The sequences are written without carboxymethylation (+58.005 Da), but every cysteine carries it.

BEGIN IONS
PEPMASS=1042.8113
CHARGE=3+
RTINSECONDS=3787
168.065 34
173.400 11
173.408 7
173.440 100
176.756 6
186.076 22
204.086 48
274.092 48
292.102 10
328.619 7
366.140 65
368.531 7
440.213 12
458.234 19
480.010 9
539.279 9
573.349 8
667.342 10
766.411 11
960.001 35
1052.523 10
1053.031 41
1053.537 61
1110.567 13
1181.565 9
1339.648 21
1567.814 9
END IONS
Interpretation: unknown
Precursor neutral mass: 3125.412 Da

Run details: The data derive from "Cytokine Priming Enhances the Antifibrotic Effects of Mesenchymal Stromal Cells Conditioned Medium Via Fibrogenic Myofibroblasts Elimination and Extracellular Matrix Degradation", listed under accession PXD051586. The sample under study is from Homo sapiens. Sample details: strain: adipose-derived mesenchymal stromal cells; material: conditioned medium; treatment: none (resting); extract: proteins retained on 3 kDa filter. Digested with trypsin. MS/MS acquired on Orbitrap Fusion.